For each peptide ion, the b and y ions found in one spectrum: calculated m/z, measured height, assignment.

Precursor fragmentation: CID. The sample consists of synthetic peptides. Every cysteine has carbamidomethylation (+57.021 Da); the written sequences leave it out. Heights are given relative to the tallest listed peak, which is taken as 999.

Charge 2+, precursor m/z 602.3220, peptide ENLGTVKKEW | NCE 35
205.097	232	y1
244.093	353	b2
334.140	91	y2
357.177	111	b3
371.708	30	b7^2+
395.727	131	y6^2+
414.198	20	b4
424.237	151	y7^2+
435.756	20	b8^2+
462.235	444	y3
480.779	555	y8^2+
500.277	848	b9^2+
515.246	81	b5
537.801	656	y9^2+
590.330	353	y4
614.314	50	b6
689.398	343	y5
742.409	71	b7
790.446	222	y6
847.467	999	y7
870.504	424	b8
960.551	293	y8
999.547	333	b9
1074.594	10	y9

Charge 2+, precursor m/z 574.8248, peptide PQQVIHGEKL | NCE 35
226.119	404	b2
260.197	155	y2
352.198	24	b6^2+
354.177	214	b3
380.709	24	b7^2+
389.239	71	y3
445.230	59	b8^2+
446.261	488	y4
453.246	428	b4
462.269	190	y8^2+
509.277	999	b9^2+
526.298	143	y9^2+
566.330	630	b5
583.320	285	y5
696.404	214	y6
703.389	380	b6
760.410	59	b7
795.472	226	y7
889.453	500	b8
923.531	416	y8
1017.548	12	b9
1051.589	48	y9

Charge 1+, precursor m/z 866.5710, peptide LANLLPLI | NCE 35
299.171	80	b3
342.239	130	y3
412.255	180	b4
455.323	50	y4
525.340	999	b5
568.407	20	y5
622.392	60	b6
682.450	10	y6
735.476	220	b7
753.487	30	y7

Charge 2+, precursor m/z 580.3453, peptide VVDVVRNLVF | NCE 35
166.086	20	y1
199.144	10	b2
265.155	70	y2
314.171	20	b3
413.239	20	b4
448.272	470	b8^2+
497.806	999	b9^2+
512.308	20	b5
648.383	30	y5
668.409	30	b6
747.451	30	y6
895.536	280	b8
961.547	40	y8
994.604	160	b9

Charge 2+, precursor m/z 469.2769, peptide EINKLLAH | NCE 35
156.077	999	y1
227.114	350	y2
243.134	509	b2
291.192	20	y5^2+
340.198	240	y3
348.214	190	y6^2+
356.224	180	b6^2+
357.177	90	b3
391.742	30	b7^2+
404.756	190	y7^2+
453.282	380	y4
485.272	60	b4
581.377	320	y5
598.356	60	b5
695.420	390	y6
711.440	150	b6
782.477	490	b7
808.504	10	y7

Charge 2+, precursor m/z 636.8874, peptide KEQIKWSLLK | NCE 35
258.145	112	b2
260.197	146	y2
314.195	11	b5^2+
373.281	56	y3
386.203	56	b3
387.747	45	y6^2+
407.235	22	b6^2+
444.289	34	y7^2+
450.751	22	b7^2+
460.313	270	y4
499.287	573	b4
507.293	90	b8^2+
508.319	79	y8^2+
563.835	999	b9^2+
572.840	853	y9^2+
627.382	483	b5
646.392	404	y5
774.487	528	y6
813.462	135	b6
887.571	370	y7
900.494	79	b7
1013.578	270	b8
1015.630	438	y8
1126.662	561	b9
1144.672	460	y9

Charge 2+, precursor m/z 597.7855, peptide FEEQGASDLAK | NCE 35
218.150	40	y2
277.118	480	b2
331.234	80	y3
406.161	190	b3
446.261	90	y4
459.730	110	y9^2+
533.293	390	y5
534.219	320	b4
591.241	20	b5
604.330	60	y6
661.352	769	y7
662.278	200	b6
749.310	30	b7
789.410	360	y8
864.337	40	b8
918.453	999	y9
977.421	50	b9
1047.495	50	y10
1048.458	100	b10

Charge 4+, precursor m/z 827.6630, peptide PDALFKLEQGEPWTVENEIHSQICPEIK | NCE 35
260.197	10	y2
284.124	80	b3
371.190	20	y9^3+
397.208	50	b4
444.236	20	y7^2+
457.753	20	b8^2+
486.292	60	y4
487.752	30	y8^2+
489.914	10	y12^3+
521.782	10	b9^2+
544.277	90	b5
550.293	30	b10^2+
556.282	50	y9^2+
599.633	40	y15^3+
612.824	90	y10^2+
614.814	200	b11^2+
646.323	70	y5
661.660	40	y16^3+
663.340	150	b12^2+
672.372	40	b6
677.345	20	y11^2+
694.010	999	y17^3+
734.367	150	y12^2+
737.025	50	y18^3+
756.380	150	b13^2+
759.407	60	y6
778.718	70	b20^3+
785.456	70	b7
798.888	280	y13^2+
806.904	150	b14^2+
807.729	110	b21^3+
841.732	20	y21^3+
848.422	250	y14^2+
850.415	60	b22^3+
856.438	50	b15^2+
879.427	40	y22^3+
887.466	80	y7
888.110	40	b23^3+
898.946	549	y15^2+
914.498	80	b8
920.959	120	b16^2+
922.125	150	y23^3+
941.453	60	b24^3+
971.148	60	y24^3+
973.804	30	b25^3+
974.498	120	y8
977.981	30	b17^2+
991.986	260	y16^2+
1008.843	140	y25^3+
1016.818	60	b26^3+
1032.522	370	y26^3+
1040.512	949	y17^2+
1042.557	130	b9
1054.513	40	b27^3+
1070.864	130	y27^3+
1099.044	100	b19^2+
1099.578	60	b10
1105.033	40	y18^2+
1111.556	90	y9
1133.544	130	y19^2+
1167.574	50	b20^2+
1197.573	50	y20^2+
1211.090	50	b21^2+
1224.641	20	y10
1228.621	420	b11
1262.095	20	y21^2+
1275.119	20	b22^2+
1318.637	20	y22^2+
1331.661	30	b23^2+
1382.684	20	y23^2+
1411.676	10	b24^2+
1512.760	10	y25^2+
1596.769	20	y13